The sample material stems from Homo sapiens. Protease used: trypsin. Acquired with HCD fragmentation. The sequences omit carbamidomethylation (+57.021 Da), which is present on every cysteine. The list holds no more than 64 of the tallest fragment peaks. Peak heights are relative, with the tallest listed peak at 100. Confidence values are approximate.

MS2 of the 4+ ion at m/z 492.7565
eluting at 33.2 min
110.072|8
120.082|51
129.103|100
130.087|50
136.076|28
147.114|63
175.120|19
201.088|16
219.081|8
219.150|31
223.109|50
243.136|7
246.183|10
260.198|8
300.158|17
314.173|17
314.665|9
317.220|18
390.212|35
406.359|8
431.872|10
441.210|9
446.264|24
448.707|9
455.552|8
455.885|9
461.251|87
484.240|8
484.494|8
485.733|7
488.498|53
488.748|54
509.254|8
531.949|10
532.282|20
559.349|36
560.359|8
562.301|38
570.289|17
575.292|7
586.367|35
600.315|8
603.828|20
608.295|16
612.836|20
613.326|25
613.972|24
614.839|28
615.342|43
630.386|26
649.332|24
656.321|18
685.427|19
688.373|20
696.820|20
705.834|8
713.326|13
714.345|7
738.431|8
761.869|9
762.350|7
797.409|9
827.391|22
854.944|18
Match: KMDSGYRKDQEALEAVK (prob. 99%)
Mods: none; Molecular formula: C83H138N24O29S; Mass error: +9.5 ppm; Share of listed intensity explained: 40%; Bond coverage: 9 of 16; Taxon: Homo sapiens
Assignments: 147.114 [y1], 246.183 [y2], 317.220 [y3], 446.264 [y4], 559.349 [y5], 630.386 [y6], 531.949 [y14 3+], 570.289 [y15 3+], 613.972 [y16 3+], 761.869 [b13 2+], 129.103 [y1-H2O], 130.087 [y1-NH3], 696.820 [b12-NH3 2+], 488.498 [parent-NH3 4+], 300.158 [EAV internal], 314.173 [EAL internal], 136.076 [imm(Y)], 488.748 [parent-NH3 4+ M+1]